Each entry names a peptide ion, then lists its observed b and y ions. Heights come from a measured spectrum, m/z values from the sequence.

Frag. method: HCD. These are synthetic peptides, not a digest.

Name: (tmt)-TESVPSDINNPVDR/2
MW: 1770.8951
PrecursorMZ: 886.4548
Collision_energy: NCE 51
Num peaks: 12
175.119 100 y1
290.146 8 y2
331.218 43 b1
389.214 1 y3
460.260 79 b2
486.267 14 y4
547.292 66 b3
646.361 20 b4
714.353 1 y6
827.437 4 y7
830.446 1 b6
945.473 7 b7

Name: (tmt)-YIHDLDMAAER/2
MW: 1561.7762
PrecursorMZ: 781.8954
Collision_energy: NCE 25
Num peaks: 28
175.119 34 y1
304.162 3 y2
375.199 2 y3
393.234 49 b1
436.247 2 b5++
446.236 4 y4
493.761 11 b6++
506.318 44 b2
529.240 2 y9++
559.281 8 b7++
577.276 100 y5
585.782 4 y10++
594.800 16 b8++
630.318 12 b9++
643.377 14 b3
692.303 7 y6
694.840 8 b10++
758.403 70 b4
805.387 66 y7
871.488 4 b5
920.414 17 y8
986.514 51 b6
1057.473 32 y9
1117.555 3 b7
1170.557 16 y10
1188.592 3 b8
1259.629 2 b9
1388.672 8 b10

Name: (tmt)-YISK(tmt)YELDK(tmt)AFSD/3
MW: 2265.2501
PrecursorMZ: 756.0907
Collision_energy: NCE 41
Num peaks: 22
134.045 2 y1
221.077 8 y2
368.145 2 y3
393.234 100 b1
475.807 21 b4++
506.318 39 b2
557.339 11 b5++
593.350 14 b3
621.860 35 b6++
678.402 8 b7++
735.916 64 b8++
796.440 45 y5
880.977 9 y11++
911.467 12 y6
937.519 5 y12++
950.608 4 b4
1024.551 13 y7
1153.594 6 y8
1242.714 4 b6
1316.657 10 y9
1355.797 2 b7
1470.824 3 b8

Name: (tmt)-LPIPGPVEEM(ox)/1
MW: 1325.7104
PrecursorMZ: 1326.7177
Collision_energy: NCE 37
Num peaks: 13
166.053 3 y1
343.254 100 b1
424.138 1 y3
440.307 61 b2
553.391 82 b3
620.260 9 y5
650.444 2 b4
677.281 3 y6
707.465 10 b5
774.334 27 y7
903.586 3 b7
1032.629 5 b8
1161.672 2 b9

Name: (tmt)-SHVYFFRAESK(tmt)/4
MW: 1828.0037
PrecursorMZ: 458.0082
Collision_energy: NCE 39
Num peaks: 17
227.634 21 b2++
277.168 5 b3++
317.202 31 b1
358.700 3 b4++
376.276 9 y1
410.248 3 y5++
432.234 2 b5++
454.261 100 b2
463.308 16 y2
483.782 19 y6++
553.330 12 b3
557.316 56 y7++
592.350 8 y3
638.848 72 y8++
663.387 14 y4
688.382 11 y9++
716.393 1 b4

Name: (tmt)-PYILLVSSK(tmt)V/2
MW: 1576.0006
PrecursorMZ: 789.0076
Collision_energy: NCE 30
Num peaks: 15
475.344 15 y2
490.286 54 b2
562.376 33 y3
603.370 91 b3
649.408 90 y4
716.454 94 b4
730.468 100 b9++
748.477 80 y5
829.539 81 b5
861.561 79 y6
928.607 61 b6
974.645 80 y7
1015.639 18 b7
1087.729 29 y8
1250.792 12 y9

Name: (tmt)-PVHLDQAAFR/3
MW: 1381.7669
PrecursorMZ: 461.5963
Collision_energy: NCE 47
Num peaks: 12
175.119 35 y1
282.179 8 b3++
322.187 6 y2
327.223 8 b1
393.224 9 y3
396.234 4 b5++
426.291 100 b2
464.262 7 y4
563.350 14 b3
592.320 13 y5
707.347 9 y6
820.431 3 y7

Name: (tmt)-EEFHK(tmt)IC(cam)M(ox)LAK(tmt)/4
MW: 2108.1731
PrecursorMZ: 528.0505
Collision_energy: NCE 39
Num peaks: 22
224.160 1 y2++
359.213 9 b1
376.276 57 y1
377.218 100 b5+++
386.695 56 b4++
414.913 38 b6+++
434.235 2 y5++
447.313 95 y2
468.257 28 b7+++
488.255 44 b2
517.268 8 b8+++
554.963 1 b9+++
560.397 33 y3
565.324 44 b5++
621.866 13 b6++
635.324 56 b3
669.406 2 y7++
701.881 6 b7++
707.432 3 y4
772.383 4 b4
775.399 2 b8++
867.463 4 y5

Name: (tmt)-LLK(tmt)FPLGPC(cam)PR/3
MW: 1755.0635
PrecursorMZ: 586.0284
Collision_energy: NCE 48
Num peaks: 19
175.119 25 y1
272.172 37 y2
343.254 98 b1
407.302 93 b3++
432.202 4 y3
456.338 44 b2
480.836 100 b4++
529.255 16 y4
529.362 5 b5++
585.904 18 b6++
586.277 32 y5
614.415 20 b7++
650.873 4 y9++
699.361 12 y6
707.416 4 y10++
796.413 46 y7
813.596 5 b3
943.482 14 y8
1300.740 2 y9

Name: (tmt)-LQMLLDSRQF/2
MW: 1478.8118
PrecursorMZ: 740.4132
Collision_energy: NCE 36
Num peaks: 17
166.086 3 y1
294.145 4 y2
343.254 35 b1
450.246 2 y3
471.313 20 b2
537.278 100 y4
593.844 16 b8++
602.353 22 b3
652.305 4 y5
715.437 22 b4
765.389 4 y6
828.521 11 b5
878.473 5 y7
943.548 55 b6
1009.514 6 y8
1030.580 3 b7
1137.572 9 y9

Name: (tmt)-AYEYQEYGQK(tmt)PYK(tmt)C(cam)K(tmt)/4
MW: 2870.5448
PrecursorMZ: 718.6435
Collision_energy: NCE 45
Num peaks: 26
301.207 54 b1
376.276 22 y1
447.286 3 y3++
464.271 45 b2
528.817 2 y4++
536.306 26 y2
566.011 1 y8+++
577.344 17 y5++
593.313 100 b3
620.365 2 y9+++
755.973 3 y6++
756.377 37 b4
779.423 1 b13+++
848.513 5 y8++
859.943 2 b10++
884.435 28 b5
893.564 7 y3
930.044 2 y9++
994.566 2 y10++
1013.478 26 b6
1056.628 4 y4
1058.595 1 y11++
1153.680 28 y5
1176.541 7 b7
1233.562 5 b8
1361.621 5 b9